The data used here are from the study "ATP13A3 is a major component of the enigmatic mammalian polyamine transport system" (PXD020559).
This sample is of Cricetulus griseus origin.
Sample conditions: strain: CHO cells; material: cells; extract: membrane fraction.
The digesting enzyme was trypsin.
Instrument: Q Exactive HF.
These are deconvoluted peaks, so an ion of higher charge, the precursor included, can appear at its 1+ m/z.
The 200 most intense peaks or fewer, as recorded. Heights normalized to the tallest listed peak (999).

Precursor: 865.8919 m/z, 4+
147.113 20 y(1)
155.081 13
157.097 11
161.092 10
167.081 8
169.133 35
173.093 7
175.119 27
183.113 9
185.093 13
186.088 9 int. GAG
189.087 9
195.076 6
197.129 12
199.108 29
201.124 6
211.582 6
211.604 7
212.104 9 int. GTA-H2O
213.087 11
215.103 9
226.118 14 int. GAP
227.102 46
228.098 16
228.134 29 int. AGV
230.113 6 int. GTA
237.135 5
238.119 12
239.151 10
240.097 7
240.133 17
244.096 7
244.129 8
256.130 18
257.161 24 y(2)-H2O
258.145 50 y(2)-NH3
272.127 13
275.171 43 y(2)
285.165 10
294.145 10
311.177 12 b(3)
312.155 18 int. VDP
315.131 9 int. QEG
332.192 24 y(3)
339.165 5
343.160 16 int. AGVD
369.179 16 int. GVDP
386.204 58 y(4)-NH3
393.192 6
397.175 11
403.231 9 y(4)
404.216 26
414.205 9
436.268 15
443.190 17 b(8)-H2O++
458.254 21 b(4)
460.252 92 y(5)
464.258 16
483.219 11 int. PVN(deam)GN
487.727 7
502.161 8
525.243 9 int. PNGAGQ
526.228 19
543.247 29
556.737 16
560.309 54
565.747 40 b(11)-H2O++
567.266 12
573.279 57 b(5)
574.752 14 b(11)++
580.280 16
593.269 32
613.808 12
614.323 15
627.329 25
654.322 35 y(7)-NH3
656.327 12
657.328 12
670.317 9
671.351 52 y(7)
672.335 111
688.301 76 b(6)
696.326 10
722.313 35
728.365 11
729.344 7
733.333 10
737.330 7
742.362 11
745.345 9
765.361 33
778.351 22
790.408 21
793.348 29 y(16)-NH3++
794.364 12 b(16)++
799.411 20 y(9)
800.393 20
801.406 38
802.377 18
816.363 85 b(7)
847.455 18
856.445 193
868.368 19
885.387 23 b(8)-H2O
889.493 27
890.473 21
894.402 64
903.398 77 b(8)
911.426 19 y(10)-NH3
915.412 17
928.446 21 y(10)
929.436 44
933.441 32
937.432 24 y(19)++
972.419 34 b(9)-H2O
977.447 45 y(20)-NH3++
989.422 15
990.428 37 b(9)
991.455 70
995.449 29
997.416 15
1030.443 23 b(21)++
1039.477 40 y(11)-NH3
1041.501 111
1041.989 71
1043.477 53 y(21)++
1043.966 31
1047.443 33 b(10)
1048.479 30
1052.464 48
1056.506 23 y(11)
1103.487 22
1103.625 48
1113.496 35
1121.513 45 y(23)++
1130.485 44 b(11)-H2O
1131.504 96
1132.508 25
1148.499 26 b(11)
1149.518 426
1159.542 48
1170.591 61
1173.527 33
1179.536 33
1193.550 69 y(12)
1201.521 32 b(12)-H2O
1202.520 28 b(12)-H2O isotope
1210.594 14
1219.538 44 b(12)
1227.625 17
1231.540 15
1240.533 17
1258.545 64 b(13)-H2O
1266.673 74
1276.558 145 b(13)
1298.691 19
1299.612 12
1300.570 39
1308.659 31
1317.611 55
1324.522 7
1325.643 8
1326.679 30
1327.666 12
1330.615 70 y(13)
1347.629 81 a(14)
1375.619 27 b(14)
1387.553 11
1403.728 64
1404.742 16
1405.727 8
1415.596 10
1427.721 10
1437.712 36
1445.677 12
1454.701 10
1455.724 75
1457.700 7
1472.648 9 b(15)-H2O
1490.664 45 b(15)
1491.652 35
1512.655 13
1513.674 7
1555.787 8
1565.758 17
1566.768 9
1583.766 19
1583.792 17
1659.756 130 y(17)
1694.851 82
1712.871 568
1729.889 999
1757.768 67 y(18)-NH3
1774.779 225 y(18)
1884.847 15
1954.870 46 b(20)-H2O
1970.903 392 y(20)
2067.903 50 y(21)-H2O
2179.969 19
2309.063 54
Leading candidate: RGPFDDQSSGTAGVDPVN(deam)GNSAHHQEGAPNGAGQK [high, 95%]
Mods: deamidation on N18
Chemical formula: C141H214N48O55
Theoretical neutral mass: 3459.5424 Da
Error: -1.1 ppm
Backbone bonds with an ion: 28 of 34
Neutral mass: 3459.538 Da
Order taken from the database: R1-P3, G19-S21, G27-A28, P29-N30